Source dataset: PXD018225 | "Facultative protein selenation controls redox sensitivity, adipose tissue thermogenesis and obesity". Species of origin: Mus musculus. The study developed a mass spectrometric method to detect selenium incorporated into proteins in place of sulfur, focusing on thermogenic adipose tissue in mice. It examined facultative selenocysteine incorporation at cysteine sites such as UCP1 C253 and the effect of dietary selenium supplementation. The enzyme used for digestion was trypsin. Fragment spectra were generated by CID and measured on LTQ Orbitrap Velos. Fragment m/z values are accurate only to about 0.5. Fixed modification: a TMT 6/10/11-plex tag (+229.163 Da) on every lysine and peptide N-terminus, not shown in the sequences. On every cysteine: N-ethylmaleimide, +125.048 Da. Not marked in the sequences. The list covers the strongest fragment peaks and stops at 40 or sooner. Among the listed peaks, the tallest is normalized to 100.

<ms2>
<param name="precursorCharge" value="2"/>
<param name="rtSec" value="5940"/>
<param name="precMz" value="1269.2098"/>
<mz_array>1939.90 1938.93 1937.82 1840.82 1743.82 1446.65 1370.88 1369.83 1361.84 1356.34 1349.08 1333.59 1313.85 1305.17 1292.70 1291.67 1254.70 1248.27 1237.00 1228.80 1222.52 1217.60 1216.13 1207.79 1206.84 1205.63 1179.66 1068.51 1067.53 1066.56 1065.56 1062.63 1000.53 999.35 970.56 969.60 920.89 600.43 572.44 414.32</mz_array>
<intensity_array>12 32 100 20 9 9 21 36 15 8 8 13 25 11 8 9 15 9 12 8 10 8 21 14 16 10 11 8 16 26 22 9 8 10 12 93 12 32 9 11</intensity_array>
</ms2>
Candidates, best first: {"IAWPPPAELGGSGSALEEGIK": 0.90}
Mods: only the fixed ones; Chemical formula: C110[13C]8H187N25[15N]2O34; Theoretical neutral mass: 2536.3943 Da; Share of listed intensity explained: 47%; Bond coverage: 6 of 20; From protein: LIM domain and actin-binding protein 1 (Lima1, Q9ERG0); Organism: Mus musculus
Assigned peaks:
y18: 1937.82
y18++: 969.60
y18 13C: 1938.93
b3: 600.43
y17: 1840.82
y12: 1333.59
y17++: 920.89
b2: 414.32
a3: 572.44
y13: 1446.65
y16: 1743.82
y19++: 1062.63